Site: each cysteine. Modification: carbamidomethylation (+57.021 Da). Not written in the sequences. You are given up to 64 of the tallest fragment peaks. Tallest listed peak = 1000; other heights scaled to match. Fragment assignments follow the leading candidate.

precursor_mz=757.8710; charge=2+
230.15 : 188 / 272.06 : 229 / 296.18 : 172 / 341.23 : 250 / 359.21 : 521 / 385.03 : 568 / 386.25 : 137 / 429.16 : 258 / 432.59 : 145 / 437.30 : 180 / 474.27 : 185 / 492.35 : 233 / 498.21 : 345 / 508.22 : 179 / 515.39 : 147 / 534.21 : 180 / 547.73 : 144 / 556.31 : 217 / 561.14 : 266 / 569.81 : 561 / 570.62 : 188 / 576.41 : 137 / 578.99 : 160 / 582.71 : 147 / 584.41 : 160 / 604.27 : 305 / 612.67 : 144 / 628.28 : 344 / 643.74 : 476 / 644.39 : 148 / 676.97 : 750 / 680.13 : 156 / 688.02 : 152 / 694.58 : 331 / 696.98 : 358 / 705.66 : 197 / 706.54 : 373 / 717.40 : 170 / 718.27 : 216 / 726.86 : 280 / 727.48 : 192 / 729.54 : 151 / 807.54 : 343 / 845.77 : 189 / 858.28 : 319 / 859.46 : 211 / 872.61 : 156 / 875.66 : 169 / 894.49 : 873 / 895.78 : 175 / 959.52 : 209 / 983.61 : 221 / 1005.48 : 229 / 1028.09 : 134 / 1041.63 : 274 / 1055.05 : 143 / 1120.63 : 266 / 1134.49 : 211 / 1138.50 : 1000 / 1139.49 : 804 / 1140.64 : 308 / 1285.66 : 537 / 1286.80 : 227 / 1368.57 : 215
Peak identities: 230.15 (b2), 359.21 (b3-H2O), 474.27 (b4), 492.35 (y4), 569.81 (y10++), 604.27 (b5-NH3), 643.74 (y11++), 706.54 (y6), 807.54 (y7), 894.49 (y8), 1005.48 (b9-H2O), 1041.63 (y9), 1120.63 (y10-H2O), 1138.50 (y10), 1139.49 (y10 isotope), 1285.66 (y11), 1286.80 (y11 isotope)
First choice: QTFPFSTTIESEK (near certain, 99%)
Modified residues: none
Chemical formula: C68H103N15O24
Calculated mass: 1513.7300 Da
Precursor error: -1.7 ppm
Share of listed intensity explained: 41%
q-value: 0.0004
Source protein: Small membrane A-kinase anchor protein (C15H2orf88, A0A8D0SAJ7)
Position in protein: 8-20
Taxon: Sus scrofa
Neutral mass: 1513.727 Da

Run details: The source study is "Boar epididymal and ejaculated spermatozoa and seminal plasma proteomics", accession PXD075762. The sample was prepared from Sus scrofa domesticus. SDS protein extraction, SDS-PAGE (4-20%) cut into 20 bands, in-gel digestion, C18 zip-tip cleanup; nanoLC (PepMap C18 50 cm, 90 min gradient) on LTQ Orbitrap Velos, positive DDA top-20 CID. Experimental condition: strain: Pietrain; material: epididymal spermatozoa; health: mature fertile; fraction: gel band 19; extract: SDS extraction, SDS-PAGE in-gel tryptic digest. enzyme=trypsin. For these measurements the instrument was LTQ Orbitrap Velos and fragmentation was done by CID. Fragment tolerance: 0.5 m/z.